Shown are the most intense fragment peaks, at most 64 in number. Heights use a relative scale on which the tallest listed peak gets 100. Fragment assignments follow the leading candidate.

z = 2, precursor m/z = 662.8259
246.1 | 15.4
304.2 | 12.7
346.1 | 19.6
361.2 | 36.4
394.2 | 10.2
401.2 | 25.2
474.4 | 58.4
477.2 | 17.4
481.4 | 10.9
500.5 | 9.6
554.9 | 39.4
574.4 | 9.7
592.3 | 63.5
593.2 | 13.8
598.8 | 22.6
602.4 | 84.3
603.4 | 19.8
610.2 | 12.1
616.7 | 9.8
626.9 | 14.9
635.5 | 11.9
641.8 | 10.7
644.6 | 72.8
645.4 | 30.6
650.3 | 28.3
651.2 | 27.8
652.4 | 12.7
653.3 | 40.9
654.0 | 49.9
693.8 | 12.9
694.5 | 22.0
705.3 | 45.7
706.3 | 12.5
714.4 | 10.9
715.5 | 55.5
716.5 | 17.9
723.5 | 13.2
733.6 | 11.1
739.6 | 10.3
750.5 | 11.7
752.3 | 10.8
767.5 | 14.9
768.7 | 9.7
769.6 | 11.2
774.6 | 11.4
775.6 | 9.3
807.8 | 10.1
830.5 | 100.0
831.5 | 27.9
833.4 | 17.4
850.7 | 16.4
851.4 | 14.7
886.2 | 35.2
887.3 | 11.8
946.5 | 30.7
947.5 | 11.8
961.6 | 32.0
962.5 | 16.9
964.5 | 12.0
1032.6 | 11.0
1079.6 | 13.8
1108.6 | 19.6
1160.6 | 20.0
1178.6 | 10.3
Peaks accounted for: y2 +VK = 246.1, y3 +D = 361.2, y4 +L = 474.4, y5 +Q = 602.4, y6 +L = 715.5, y7 +D = 830.5, y8 +M = 961.6, y8^2+ = 481.4, y9 +F = 1108.6, y9^2+ = 554.9, b5 = 610.2, b6 +L = 723.5, b7 +Q = 851.4, b8 +L = 964.5, b9 +D = 1079.6, b3-18 = 346.1, b4-18 = 477.2, b5-18 = 592.3, b6-18 = 705.3, b7-18 = 833.4, b8-18 = 946.5, b10-18 = 1160.6, b10 or y10-17 = 1178.6, prec-18^2+ = 654.0, b5-18 M+1 = 593.2, y5 M+1 = 603.4, b6-18 M+1 = 706.3, y6 M+1 = 716.5, y7 M+1 = 831.5, y8 M+1 = 962.5
ID: ESFMDLQLDVK
Est. probability: 99%
Close rivals: none found
Modified residues: none | Theoretical neutral mass: 1323.6381 Da | Explained intensity: 60% | Cleavages seen: 8 of 10 | Protein match: ubiquitinyl hydrolase 1 (CHLRE_07g336200v5, A0A2K3DKA3) | Location: 320-330 | Protein's organism: Chlamydomonas reinhardtii | Neutral mass: 1323.637 Da | Stretches of unproven order: E1-S2, V10-K11

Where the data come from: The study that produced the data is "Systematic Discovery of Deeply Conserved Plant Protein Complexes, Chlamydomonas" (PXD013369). organism=Chlamydomonas reinhardtii. Conditions of this sample: run type: fraction series; strain: UTEX 2337 (cell wall-less); material: whole cells; extract: nuclear extract (CelLytic PN kit); method: size exclusion fractionation (BioSep-SEC-s4000), Orbitrap Fusion; fraction: 27. Proteins were proteolysed with trypsin. Fragment tolerance: 0.5 m/z.